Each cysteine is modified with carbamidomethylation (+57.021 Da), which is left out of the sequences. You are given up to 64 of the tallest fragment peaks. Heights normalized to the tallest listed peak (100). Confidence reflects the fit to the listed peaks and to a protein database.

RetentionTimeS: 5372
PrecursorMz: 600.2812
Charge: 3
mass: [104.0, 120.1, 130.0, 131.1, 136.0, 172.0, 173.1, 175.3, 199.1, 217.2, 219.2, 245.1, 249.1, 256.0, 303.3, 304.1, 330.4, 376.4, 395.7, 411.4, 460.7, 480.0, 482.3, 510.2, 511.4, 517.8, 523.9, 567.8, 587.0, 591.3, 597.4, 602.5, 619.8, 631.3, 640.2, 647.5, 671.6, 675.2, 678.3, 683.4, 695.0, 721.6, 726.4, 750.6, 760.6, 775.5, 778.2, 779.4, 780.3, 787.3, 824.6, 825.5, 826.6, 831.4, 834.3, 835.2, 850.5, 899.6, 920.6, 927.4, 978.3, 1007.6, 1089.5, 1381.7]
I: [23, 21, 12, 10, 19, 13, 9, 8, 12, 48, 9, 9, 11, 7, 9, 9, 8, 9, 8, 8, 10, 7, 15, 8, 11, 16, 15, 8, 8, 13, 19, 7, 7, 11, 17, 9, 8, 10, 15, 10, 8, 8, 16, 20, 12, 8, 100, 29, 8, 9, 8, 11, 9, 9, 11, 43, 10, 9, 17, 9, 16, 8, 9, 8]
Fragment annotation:
778.2	b8
835.2	y10
120.1	y1
597.4	b13^2+
675.2	y8-H2O
219.2	b2
831.4	b19-H2O^2+
Sequence: M[Oxidation]AAVATCGSVAASTGSAVAT
Estimated confidence: 0.60
Other candidates: none
Neutral mass: 1797.822 Da

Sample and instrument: The sample was sourced from Homo sapiens. Proteolysis: trypsin. MS2 spectra: HCD, acquired on Orbitrap Eclipse. Expect fragment mass errors of up to 0.5 m/z.